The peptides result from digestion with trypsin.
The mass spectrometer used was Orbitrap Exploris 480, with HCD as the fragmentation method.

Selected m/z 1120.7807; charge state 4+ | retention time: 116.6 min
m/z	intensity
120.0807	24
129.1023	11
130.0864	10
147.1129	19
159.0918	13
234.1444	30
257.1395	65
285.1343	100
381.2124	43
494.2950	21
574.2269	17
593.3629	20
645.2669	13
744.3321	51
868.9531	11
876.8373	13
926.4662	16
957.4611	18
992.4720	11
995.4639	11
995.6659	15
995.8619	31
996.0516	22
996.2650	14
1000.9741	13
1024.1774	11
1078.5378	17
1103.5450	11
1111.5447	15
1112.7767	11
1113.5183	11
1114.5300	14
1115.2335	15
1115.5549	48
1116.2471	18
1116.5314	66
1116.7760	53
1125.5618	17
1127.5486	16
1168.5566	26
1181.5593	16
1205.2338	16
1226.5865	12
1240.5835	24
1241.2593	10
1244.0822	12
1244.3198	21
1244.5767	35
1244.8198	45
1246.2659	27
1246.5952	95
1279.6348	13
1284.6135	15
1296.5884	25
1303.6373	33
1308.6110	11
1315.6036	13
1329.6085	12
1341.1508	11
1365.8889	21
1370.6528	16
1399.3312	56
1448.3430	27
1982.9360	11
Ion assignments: 147.1129 y1 | 234.1444 y2 | 381.2124 y3 | 494.2950 y4 | 593.3629 y5 | 1125.5618 y10 | 1240.5835 y11 | 868.9531 y15(2+) | 926.4662 y16(2+) | 1127.5486 y20(2+) | 1246.2659 y32(3+) | 1399.3312 y37(3+) | 1448.3430 y38(3+) | 285.1343 b2 | 574.2269 b5 | 645.2669 b6 | 744.3321 b7 | 957.4611 b16(2+) | 1000.9741 b17(2+) | 1296.5884 b34(3+) | 1329.6085 b35(3+) | 129.1023 y1-H2O | 130.0864 y1-NH3 | 1982.9360 b17-H2O | 992.4720 b17-NH3(2+) | 257.1395 a2 | 1116.5314 parent-NH3(4+) | 120.0807 imm(F) | 1116.7760 parent-NH3(4+) iso1 | 1246.5952 y32(3+) iso1
Putative peptide: HFSSDAVPHPRFYC[Carbamidomethyl]VLSPEASEDDLNRLDSVAC[Carbamidomethyl]DVLFSK - 0.90
PTMs: carbamidomethylation on C14 and carbamidomethylation on C33; Elemental formula: C196H295N53O64S2; Matched intensity: 60%; Cleavages seen: 17 of 38; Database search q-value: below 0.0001; Precursor neutral mass: 4479.094 Da